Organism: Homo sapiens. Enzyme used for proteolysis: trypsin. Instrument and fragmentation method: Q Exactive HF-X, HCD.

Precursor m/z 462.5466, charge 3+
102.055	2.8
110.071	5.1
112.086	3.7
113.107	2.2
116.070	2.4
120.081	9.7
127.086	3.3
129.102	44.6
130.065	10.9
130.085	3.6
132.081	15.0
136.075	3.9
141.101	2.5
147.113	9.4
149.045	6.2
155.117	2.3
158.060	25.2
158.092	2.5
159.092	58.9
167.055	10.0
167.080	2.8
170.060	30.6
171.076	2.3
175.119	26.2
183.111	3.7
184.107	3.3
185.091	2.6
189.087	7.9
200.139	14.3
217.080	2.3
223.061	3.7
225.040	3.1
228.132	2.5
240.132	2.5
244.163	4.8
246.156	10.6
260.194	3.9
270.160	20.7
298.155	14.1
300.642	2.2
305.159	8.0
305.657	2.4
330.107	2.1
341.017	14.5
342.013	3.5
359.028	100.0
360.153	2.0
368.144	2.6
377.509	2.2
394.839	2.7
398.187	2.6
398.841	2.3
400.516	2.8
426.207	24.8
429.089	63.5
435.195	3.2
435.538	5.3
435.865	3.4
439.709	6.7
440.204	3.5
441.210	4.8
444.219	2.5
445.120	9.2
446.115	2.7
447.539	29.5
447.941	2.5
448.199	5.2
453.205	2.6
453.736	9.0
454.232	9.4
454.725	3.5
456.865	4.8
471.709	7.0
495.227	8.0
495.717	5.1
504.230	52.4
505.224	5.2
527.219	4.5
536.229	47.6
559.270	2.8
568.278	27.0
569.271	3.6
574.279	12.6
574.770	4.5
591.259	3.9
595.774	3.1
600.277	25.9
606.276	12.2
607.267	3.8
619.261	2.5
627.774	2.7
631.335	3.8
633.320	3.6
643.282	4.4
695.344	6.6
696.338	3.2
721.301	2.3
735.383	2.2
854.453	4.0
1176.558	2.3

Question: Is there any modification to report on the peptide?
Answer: Yes. What should be reported: oxidation on M4.

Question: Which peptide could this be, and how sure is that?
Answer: WKEM[Oxidation]ADRYDR - 0.99

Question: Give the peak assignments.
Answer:
y1: 175.12
y3: 453.21
y4++: 305.16
y6++: 398.19
y7++: 471.71
y8++: 536.23
y9++: 600.28
b2++: 158.09
b3: 444.22
b4: 591.26
y3-H2O: 435.20
y7-CH4SO++: 439.71
y8-CH4SO++: 504.23
y8-H2O++: 527.22
y9-CH4SO++: 568.28
b2-NH3: 298.16
b3-H2O: 426.21
prec-CH4SO+++: 441.21
prec-NH3+++: 456.87
E immonium: 102.06
R-NH3 immonium: 112.09
Y immonium: 136.08
W immonium: 159.09

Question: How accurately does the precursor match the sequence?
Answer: theoretical_mz=462.5471; error=-1.0 ppm.